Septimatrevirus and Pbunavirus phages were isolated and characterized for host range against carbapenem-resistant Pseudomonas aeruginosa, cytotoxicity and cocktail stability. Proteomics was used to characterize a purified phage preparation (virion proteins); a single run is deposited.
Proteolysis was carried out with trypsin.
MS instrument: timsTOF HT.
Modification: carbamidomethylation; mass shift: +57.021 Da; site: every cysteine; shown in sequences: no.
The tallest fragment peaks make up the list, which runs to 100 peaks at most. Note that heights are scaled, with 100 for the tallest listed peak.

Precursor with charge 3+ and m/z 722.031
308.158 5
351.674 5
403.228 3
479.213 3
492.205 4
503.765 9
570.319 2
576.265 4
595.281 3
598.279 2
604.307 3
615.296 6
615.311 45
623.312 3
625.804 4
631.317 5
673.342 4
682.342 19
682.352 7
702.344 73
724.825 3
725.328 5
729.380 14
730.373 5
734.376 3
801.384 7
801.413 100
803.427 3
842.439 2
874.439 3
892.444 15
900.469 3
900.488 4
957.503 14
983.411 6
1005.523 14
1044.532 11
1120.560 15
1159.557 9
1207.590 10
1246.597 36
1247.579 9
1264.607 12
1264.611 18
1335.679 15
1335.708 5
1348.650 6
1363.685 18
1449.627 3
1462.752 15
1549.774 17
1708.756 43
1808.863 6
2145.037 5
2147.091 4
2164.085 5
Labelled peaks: y5++ (308.158) | y6++ (351.674) | y3+ (403.228) | int(YIN[Deamidated]S) (479.213) | b11-H2O++ (595.281) | b6-H2O+ (598.279) | b11++ (604.307) | y5+ (615.311) | b13-H2O++ (673.342) | b13++ (682.342) | y6+ (702.344) | b7+ (729.380) | y7+ (801.413) | b8-H2O+ (874.439) | b8+ (892.444) | y8+ (900.469) | y9+ (957.503) | b9+ (1005.523) | y10+ (1044.532) | b10+ (1120.560) | y11+ (1159.557) | b11+ (1207.590) | b12-H2O+ (1246.597) | b12-NH3+ (1247.579) | b12+ (1264.607) | a13+ (1335.679) | b13+ (1363.685) | b14+ (1462.752) | b15+ (1549.774) | precursor+ (2164.085)
Ranked matches:
  KAATDEIYIN[Deamidated]SGVVSPDEVR (0.99)
Chemical formula: C93H150N24O35; Calculated mass: 2163.0695 Da; Cleavages seen: 10 of 19; Residues whose order the peaks leave open: K1-I7, P16-D17, E18-R20